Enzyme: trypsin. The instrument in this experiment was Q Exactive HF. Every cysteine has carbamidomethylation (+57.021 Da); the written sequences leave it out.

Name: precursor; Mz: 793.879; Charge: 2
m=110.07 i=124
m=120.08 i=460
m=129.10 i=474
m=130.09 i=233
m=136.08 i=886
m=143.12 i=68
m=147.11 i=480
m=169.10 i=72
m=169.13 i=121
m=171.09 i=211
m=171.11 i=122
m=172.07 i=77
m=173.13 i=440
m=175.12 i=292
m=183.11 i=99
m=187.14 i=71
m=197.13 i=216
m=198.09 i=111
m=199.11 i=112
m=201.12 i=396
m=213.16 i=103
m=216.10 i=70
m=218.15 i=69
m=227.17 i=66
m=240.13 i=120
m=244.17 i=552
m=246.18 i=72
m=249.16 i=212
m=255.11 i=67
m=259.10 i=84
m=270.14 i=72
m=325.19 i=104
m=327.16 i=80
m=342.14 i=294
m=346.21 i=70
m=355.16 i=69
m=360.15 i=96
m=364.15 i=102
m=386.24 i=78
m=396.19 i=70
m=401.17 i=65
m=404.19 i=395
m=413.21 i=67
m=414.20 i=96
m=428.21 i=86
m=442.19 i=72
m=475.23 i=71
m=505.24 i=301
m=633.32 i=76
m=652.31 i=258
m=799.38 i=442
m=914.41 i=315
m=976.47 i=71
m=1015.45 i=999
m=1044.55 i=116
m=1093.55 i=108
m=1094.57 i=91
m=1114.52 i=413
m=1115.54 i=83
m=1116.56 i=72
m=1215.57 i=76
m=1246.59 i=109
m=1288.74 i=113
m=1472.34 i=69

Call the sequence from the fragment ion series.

In neutral form, the 2+ precursor at m/z 793.879 has a mass of 1585.743 Da.

y series, read from the C-terminus, beginning at water plus a proton (19.018):
y1 147.11: +128.09 = K
y2 244.17: +97.06 = P
y3 404.19: +160.02 = C(+57.02)
y4 505.24: +101.05 = T
y5 652.31: +147.07 = F
y6 799.38: +147.07 = F
y7 914.41: +115.03 = D
y8 1015.45: +101.04 = T
y9 1114.52: +99.07 = V
y10 1215.57: +101.05 = T
Gap from the last y ion to MH+: 371.18 = unidentified residues

These steps get as far as [371.18 Da]TVTDFFTCPK, leaving the gaps open.

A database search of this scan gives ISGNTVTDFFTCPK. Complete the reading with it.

ISGN accounts for the 371.18 gap (calc. 371.180).
Calculated mass 1585.745 Da; observed 1585.743 Da.

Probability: 99%
Identified fragments: y1 at 147.11 | y2 at 244.17 | y3 at 404.19 | y4 at 505.24 | y5 at 652.31 | y6 at 799.38 | y7 at 914.41 | y8 at 1015.45 | y9 at 1114.52 | y10 at 1215.57 | b2 at 201.12 | y1-H2O at 129.10 | y1-NH3 at 130.09 | b2-H2O at 183.11 | b3-H2O at 240.13 | b4-NH3 at 355.16 | a2 at 173.13 | internal-GN at 172.07 | internal-NT-H2O at 198.09 | internal-NT at 216.10 | internal-SGN at 259.10 | internal-SGNT at 360.15 | internal-TDF at 364.15 | internal-FFT at 396.19 | Imm-F at 120.08 | y9 isotope at 1115.54